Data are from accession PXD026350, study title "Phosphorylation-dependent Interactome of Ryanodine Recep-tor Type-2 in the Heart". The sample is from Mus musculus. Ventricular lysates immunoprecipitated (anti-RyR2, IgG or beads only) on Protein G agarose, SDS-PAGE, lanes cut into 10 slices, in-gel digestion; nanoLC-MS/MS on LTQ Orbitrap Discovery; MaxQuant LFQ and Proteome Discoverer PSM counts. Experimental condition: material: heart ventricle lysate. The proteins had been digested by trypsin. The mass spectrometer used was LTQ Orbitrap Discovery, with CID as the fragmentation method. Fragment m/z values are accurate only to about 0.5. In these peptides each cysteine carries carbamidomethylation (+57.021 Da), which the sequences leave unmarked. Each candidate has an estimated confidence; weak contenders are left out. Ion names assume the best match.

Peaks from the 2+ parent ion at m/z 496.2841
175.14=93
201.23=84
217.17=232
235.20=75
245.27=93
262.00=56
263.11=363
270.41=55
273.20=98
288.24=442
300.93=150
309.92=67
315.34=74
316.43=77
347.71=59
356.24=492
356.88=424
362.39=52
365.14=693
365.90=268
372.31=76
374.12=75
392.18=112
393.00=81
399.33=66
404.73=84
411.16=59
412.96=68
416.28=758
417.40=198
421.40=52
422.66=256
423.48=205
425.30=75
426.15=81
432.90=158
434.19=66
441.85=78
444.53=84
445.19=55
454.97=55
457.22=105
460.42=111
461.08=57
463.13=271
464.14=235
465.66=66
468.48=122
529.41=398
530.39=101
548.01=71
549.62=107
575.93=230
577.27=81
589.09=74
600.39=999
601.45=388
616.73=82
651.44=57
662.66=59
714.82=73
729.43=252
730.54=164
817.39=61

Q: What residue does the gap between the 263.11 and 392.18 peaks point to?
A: Gap 129.07: glutamate (E), residue mass 129.04.

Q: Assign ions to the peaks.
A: 175.14: y1 +R | 288.24: y2 +L | 416.28: y3 +K | 529.41: y4 +I | 600.39: y5 +A | 300.93: y5++ | 729.43: y6 +E | 365.14: y6++ | 422.66: y7++ +D | 263.11: b2 +FD | 392.18: b3 +E | 463.13: b4 +A | 817.39: b7 +IKL | 399.33: y3-NH3 | 374.12: b3-H2O | 445.19: b4-H2O | 235.20: a2 | 417.40: y3 isotope | 530.39: y4 isotope | 601.45: y5 isotope

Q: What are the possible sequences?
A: FDEAIKLR
Confidence: 99%
Close rivals: -

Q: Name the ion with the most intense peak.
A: The peak at m/z 600.39 is assigned to y5, which represents the last 5 residues (AIKLR), charge 1+.

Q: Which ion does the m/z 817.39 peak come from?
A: m/z 817.39 = b7; the first 7 residues (FDEAIKL), charge 1+.